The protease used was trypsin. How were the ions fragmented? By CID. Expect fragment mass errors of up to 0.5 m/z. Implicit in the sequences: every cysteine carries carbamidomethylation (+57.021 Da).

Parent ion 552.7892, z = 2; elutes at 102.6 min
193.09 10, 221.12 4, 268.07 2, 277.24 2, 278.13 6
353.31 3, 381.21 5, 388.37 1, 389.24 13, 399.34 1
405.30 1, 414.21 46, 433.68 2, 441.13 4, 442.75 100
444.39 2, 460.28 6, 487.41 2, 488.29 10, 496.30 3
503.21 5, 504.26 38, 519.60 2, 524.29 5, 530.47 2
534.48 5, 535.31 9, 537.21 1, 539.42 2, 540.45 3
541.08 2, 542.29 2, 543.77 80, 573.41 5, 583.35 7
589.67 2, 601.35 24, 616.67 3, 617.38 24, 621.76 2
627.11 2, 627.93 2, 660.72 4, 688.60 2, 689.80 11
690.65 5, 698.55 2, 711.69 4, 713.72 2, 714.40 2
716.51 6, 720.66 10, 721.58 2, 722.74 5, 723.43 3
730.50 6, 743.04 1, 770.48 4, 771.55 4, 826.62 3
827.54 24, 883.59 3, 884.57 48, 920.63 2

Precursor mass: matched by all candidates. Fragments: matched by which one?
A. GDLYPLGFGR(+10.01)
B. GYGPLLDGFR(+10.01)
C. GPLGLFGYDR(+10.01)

GYGPLLDGFR(+10.01), candidate B. Looking at matched b and y ions, we get 4 for A, 15 for B and 3 for C.

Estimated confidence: 99%
Marked peaks: y3 389.24, y4 504.26, y5 617.38, y6 730.50, y7 827.54, y7^2 414.21, y8 884.57, y8^2 442.75, y9^2 524.29, b2 221.12, b3 278.13, b5 488.29, b6 601.35, b7 716.51, b9 920.63, b6-H2O 583.35, a2 193.09, a5 460.28, a6 573.41, precursor-H2O^2 543.77